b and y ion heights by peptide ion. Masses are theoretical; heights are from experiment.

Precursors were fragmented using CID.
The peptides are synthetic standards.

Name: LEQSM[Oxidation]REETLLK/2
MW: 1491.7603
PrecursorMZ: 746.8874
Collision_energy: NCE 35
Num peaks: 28
243.1339 49 b2+
260.1969 216 y2+
371.1925 82 b3+
373.2809 134 y3+
381.1842 7 b6++
458.2245 37 b4+
474.3286 470 y4+
510.2267 169 b8++
518.2788 11 y8++
560.7506 457 b9++
561.7948 83 y9++
603.3712 487 y5+
605.2599 38 b5+
617.2926 631 b10++
625.8241 778 y10++
673.8347 99 b11++
690.3454 146 y11++
732.4138 132 y6+
761.3610 72 b6+
888.5149 43 y7+
890.4036 218 b7+
1019.4462 531 b8+
1035.5503 30 y8+
1120.4939 300 b9+
1122.5823 62 y9+
1233.5780 831 b10+
1250.6409 44 y10+
1346.6620 999 b11+

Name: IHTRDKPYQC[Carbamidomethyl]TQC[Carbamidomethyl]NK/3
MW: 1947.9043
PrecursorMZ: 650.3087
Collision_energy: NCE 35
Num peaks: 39
251.1503 371 b2+
261.1557 158 y2+
275.1261 41 y4++
352.1979 42 b3+
376.2141 36 b6++
405.6653 20 y6++
421.1864 230 y3+
424.7405 79 b7++
469.6946 16 y7++
506.2722 128 b8++
508.2990 69 b4+
549.2449 125 y4+
551.2263 29 y8++
570.3015 251 b9++
599.7526 555 y9++
623.3260 512 b5+
650.2927 7 y5+
650.3168 7 b10++
663.8001 209 y10++
700.8406 150 b11++
721.3136 73 y11++
751.4210 681 b6+
764.8699 449 b12++
799.3641 119 y12++
810.3233 576 y6+
844.8853 400 b13++
848.4737 38 b7+
849.8879 999 y13++
918.4174 78 y14++
938.3818 283 y7+
1011.5370 91 b8+
1101.4452 83 y8+
1139.5956 24 b9+
1198.4979 101 y9+
1299.6262 3 b10+
1326.5929 13 y10+
1400.6740 5 b11+
1441.6199 10 y11+
1528.7325 6 b12+

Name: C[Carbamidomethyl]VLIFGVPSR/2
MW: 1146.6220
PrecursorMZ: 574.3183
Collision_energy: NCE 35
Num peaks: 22
175.1190 11 y1+
258.1505 2 y5++
260.1064 226 b2+
262.1510 8 y2+
331.6847 2 y6++
359.2037 741 y3+
373.1904 486 b3+
388.2267 6 y7++
444.7687 16 y8++
458.2722 221 y4+
486.2745 405 b4+
494.3029 2 y9++
515.2936 593 y5+
633.3429 283 b5+
662.3621 999 y6+
690.3643 92 b6+
775.4461 408 y7+
789.4327 543 b7+
886.4855 13 b8+
888.5302 549 y8+
973.5176 6 b9+
987.5986 2 y9+

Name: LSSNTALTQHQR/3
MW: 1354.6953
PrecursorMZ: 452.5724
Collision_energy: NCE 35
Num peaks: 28
152.0924 1 y2++
175.1190 6 y1+
201.1234 156 b2+
220.6219 2 y3++
284.6512 4 y4++
288.1554 4 b3+
303.1775 20 y2+
335.1750 33 y5++
391.7170 34 y6++
402.1983 7 b4+
427.2356 81 y7++
440.2365 9 y3+
477.7594 76 y8++
503.2460 8 b5+
534.7809 129 y9++
568.2950 12 y4+
574.2831 11 b6+
578.2969 999 y10++
591.2991 5 b11++
621.8129 568 y11++
669.3427 28 y5+
687.3672 4 b7+
782.4268 11 y6+
788.4149 1 b8+
853.4639 8 y7+
916.4734 1 b9+
954.5115 1 y8+
1068.5544 1 y9+

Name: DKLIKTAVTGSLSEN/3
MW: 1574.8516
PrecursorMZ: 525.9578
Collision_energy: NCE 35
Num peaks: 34
179.1103 1 b3++
244.1292 44 b2+
262.1034 27 y2+
349.1354 36 y3+
350.2236 9 b6++
357.2133 9 b3+
385.7422 6 b7++
435.2764 34 b8++
462.2195 15 y4+
470.2973 89 b4+
485.8002 27 b9++
514.3110 178 b10++
549.2515 13 y5+
553.7880 18 y11++
557.8270 25 b11++
598.3923 16 b5+
606.2729 29 y6+
610.3301 18 y12++
614.3690 142 b12++
657.8850 408 b13++
666.8721 62 y13++
699.4399 8 b6+
707.3206 33 y7+
722.4063 999 b14++
770.4771 4 b7+
806.3890 5 y8+
869.5455 4 b8+
877.4261 1 y9+
970.5931 1 b9+
978.4738 1 y10+
1027.6146 1 b10+
1106.5688 1 y11+
1114.6466 1 b11+
1227.7307 1 b12+

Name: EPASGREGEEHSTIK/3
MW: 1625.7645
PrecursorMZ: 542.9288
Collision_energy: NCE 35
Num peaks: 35
147.1128 5 y1+
181.1259 57 y3++
227.1026 13 b2+
260.1969 39 y2+
293.1714 224 y5++
298.1397 11 b3+
357.6927 523 y6++
361.2445 58 y3+
364.1721 5 b7++
422.2140 29 y7++
442.1932 36 b5+
448.2766 316 y4+
450.7247 847 y8++
457.2041 10 b9++
515.2460 107 y9++
585.3355 260 y5+
590.2549 31 b11++
593.2966 101 y10++
598.2944 15 b6+
621.8073 893 y11++
633.7709 18 b12++
665.3233 634 y12++
684.2947 18 b13++
700.8419 999 y13++
714.3781 230 y6+
727.3369 21 b7+
740.8368 409 b14++
784.3584 6 b8+
843.4207 32 y7+
900.4421 35 y8+
913.4010 9 b9+
1029.4847 13 y9+
1042.4436 6 b10+
1179.5026 1 b11+
1266.5345 3 b12+